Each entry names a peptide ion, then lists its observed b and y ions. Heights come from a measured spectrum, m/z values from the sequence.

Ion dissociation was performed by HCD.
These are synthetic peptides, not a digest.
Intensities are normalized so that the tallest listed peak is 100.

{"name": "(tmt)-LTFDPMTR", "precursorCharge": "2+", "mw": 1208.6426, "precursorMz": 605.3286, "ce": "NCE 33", "peak_list": [[175.119, 8, "y1"], [343.254, 7, "b1"], [444.302, 3, "b2"], [504.260, 100, "y4"], [591.370, 3, "b3"], [706.397, 67, "b4"], [803.450, 1, "b5"], [867.403, 2, "y7"], [934.491, 2, "b6"], [1035.538, 1, "b7"]]}

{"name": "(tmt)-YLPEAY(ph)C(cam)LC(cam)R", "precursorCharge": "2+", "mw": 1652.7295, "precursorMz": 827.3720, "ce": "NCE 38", "peak_list": [[175.119, 22, "y1"], [335.150, 10, "y2"], [393.234, 100, "b1"], [448.234, 4, "y3"], [506.318, 60, "b2"], [574.717, 4, "y8^2"], [608.264, 4, "y4"], [732.413, 15, "b4"], [803.450, 13, "b5"], [851.294, 3, "y5"], [922.331, 15, "y6"], [1046.480, 6, "b6"], [1148.426, 47, "y8"], [1206.510, 5, "b7"], [1261.510, 12, "y9"], [1479.625, 5, "b9"]]}

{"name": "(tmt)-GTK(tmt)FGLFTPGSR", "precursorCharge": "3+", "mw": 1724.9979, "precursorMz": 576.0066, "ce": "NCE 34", "peak_list": [[175.119, 48, "y1"], [259.140, 5, "y5^2"], [287.192, 6, "b1"], [373.252, 23, "b3^2"], [388.239, 4, "b2"], [416.225, 31, "y4"], [446.786, 19, "b4^2"], [475.297, 25, "b5^2"], [517.273, 13, "y5"], [531.839, 63, "b6^2"], [605.373, 68, "b7^2"], [655.897, 100, "b8^2"], [664.341, 19, "y6"], [669.890, 10, "y10^2"], [720.414, 9, "y11^2"], [732.934, 17, "b10^2"], [776.450, 29, "b11^2"], [777.425, 20, "y7"], [834.447, 13, "y8"], [981.515, 7, "y9"]]}

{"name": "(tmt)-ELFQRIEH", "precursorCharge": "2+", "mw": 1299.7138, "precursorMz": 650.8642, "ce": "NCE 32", "peak_list": [[156.077, 46, "y1"], [285.119, 9, "y2"], [359.213, 40, "b1"], [398.203, 8, "y3"], [452.266, 40, "b5^2"], [472.297, 16, "b2"], [508.808, 15, "b6^2"], [573.329, 100, "b7^2"], [619.365, 26, "b3"], [747.424, 10, "b4"], [829.432, 12, "y6"], [942.516, 24, "y7"]]}

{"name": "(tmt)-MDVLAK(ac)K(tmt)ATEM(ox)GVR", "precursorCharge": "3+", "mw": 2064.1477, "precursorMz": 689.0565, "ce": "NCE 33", "peak_list": [[175.119, 1, "y1"], [476.238, 2, "b2"], [643.899, 1, "b7^2"], [689.390, 100, "y10^2"], [794.463, 2, "b10^2"], [795.466, 1, "y12^2"]]}

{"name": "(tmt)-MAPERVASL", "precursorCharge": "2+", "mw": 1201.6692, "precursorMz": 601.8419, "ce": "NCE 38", "peak_list": [[132.102, 12, "y1"], [219.134, 33, "y2"], [290.171, 3, "y3"], [361.211, 53, "b1"], [386.222, 2, "y7^2"], [389.239, 2, "y4"], [407.726, 60, "b5^2"], [432.248, 100, "b2"], [457.260, 10, "b6^2"], [492.779, 17, "b7^2"], [536.295, 32, "b8^2"], [658.343, 31, "b4"], [771.436, 32, "y7"], [814.444, 2, "b5"], [842.473, 39, "y8"]]}

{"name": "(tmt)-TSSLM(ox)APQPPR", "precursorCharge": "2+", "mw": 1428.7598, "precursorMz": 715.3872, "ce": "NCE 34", "peak_list": [[331.218, 67, "b1"], [369.224, 100, "y3"], [418.250, 33, "b2"], [505.282, 33, "b3"], [594.336, 67, "y5"], [618.366, 67, "b4"], [665.373, 33, "y6"], [836.439, 33, "b6"]]}